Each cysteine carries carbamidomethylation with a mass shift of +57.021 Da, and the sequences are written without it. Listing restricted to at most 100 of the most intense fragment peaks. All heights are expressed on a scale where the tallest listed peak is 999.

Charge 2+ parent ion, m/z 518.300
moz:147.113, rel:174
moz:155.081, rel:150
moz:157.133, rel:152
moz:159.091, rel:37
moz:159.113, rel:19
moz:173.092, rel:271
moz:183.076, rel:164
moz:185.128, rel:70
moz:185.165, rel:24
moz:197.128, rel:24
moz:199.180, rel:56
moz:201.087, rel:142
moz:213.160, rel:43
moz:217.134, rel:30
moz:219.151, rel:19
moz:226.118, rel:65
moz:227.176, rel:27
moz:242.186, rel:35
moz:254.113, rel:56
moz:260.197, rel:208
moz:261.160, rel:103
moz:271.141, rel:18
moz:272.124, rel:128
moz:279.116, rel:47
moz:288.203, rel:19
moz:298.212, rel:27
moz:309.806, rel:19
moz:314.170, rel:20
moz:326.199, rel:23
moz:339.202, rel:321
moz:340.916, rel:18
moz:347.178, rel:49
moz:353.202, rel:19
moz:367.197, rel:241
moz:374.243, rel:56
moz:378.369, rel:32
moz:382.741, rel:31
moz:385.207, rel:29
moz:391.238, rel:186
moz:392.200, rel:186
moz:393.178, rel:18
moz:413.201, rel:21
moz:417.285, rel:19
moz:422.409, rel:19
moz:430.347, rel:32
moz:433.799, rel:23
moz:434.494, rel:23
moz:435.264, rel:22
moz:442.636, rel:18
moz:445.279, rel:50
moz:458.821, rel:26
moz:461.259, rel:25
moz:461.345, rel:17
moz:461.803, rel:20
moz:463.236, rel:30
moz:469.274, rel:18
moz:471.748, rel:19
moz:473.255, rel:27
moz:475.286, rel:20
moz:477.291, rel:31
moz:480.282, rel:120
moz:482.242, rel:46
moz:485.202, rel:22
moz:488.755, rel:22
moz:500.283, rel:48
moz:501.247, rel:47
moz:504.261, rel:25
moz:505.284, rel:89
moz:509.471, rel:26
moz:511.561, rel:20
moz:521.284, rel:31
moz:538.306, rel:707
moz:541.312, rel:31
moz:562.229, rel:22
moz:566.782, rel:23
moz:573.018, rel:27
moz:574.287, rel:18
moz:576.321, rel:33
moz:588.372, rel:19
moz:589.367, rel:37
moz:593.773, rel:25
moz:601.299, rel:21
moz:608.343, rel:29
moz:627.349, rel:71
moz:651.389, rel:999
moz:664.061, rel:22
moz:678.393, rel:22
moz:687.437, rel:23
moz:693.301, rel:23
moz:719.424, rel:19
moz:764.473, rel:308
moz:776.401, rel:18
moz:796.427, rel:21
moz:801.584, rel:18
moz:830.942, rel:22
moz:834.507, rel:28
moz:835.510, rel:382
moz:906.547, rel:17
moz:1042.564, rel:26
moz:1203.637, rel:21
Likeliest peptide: EAALLFMLK, probability 99%
Explained intensity: 71%
Bond coverage: 8 of 8
Measured neutral mass: 1034.585 Da
Order not shown by the fragments: none
Peaks accounted for: [(147.113, "y1"), (157.133, "int(AL-CO)"), (173.092, "a2"), (183.076, "b2-H2O"), (185.128, "int(AL)"), (199.180, "int(LL-CO)"), (201.087, "b2"), (227.176, "int(LL)"), (242.186, "y2-H2O"), (254.113, "b3-H2O"), (260.197, "y2"), (261.160, "int(LF)"), (272.124, "b3"), (279.116, "int(FM)"), (298.212, "int(ALL)"), (326.199, "y5++"), (367.197, "b4-H2O"), (374.243, "int(LLF)"), (382.741, "y6++"), (385.207, "b4"), (391.238, "y3"), (392.200, "int(LFM)"), (445.279, "int(ALLF)"), (480.282, "b5-H2O"), (505.284, "int(LLFM)"), (521.284, "y4-NH3"), (538.306, "y4"), (627.349, "b6-H2O"), (651.389, "y5"), (764.473, "y6"), (776.401, "b7"), (835.510, "y7"), (906.547, "y8")]

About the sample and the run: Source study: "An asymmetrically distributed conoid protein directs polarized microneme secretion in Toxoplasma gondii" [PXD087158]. The sample was prepared from Toxoplasma gondii ME49. Biotinylated proteins enriched on streptavidin magnetic beads, separated by SDS-PAGE, in-gel reduced, alkylated and trypsin-digested; peptides analysed by LC-MS/MS on Orbitrap Astral and Orbitrap Eclipse. Experimental condition: extract: streptavidin enrichment of biotinylated proteins, in-gel tryptic digest. Proteins were proteolysed with trypsin.